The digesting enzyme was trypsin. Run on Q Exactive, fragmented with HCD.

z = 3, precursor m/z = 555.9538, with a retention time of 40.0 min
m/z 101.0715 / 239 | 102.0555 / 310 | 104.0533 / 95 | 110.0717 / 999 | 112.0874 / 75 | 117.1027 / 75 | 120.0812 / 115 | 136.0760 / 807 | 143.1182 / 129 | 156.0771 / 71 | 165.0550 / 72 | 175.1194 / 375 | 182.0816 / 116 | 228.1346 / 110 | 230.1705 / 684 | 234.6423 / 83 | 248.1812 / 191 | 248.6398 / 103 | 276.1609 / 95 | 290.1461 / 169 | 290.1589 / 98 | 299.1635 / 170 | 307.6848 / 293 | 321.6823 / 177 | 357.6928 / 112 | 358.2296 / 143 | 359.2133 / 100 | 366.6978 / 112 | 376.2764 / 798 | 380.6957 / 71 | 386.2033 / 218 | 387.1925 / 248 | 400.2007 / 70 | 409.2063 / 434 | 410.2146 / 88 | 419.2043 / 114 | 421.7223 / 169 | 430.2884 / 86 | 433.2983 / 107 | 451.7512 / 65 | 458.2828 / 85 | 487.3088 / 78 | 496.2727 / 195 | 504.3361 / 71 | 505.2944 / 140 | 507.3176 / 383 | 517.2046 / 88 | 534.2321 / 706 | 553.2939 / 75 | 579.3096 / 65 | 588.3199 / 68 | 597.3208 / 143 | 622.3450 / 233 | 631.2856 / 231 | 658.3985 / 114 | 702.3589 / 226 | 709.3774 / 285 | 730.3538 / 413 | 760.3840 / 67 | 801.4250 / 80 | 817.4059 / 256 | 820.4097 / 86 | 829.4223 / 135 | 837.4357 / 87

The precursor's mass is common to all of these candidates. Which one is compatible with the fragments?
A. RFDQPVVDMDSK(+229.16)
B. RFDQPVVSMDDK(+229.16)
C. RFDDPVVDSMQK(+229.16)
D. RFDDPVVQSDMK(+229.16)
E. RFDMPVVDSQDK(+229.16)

D - RFDDPVVQSDMK(+229.16). Match counts for b and y ions: 4 for A, 3 for B, 8 for C, 10 for D and 2 for E.

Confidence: near certain, 99%
Fragment annotation: 376.2764 y1 | 534.2321 b4 | 230.1705 tag ion | 730.3538 b6 | 507.3176 y2 | 709.3774 y4 | 101.0715 imm(Q) | 622.3450 y3 | 631.2856 b5 | 702.3589 a6 | 829.4223 b7 | 120.0812 imm(F) | 419.2043 b3 | 104.0533 imm(M) | 517.2046 b4-NH3 | 410.2146 y5-H2O++ | 837.4357 y5 | 820.4097 y5-NH3 | 801.4250 a7 | 112.0874 imm(R-NH3)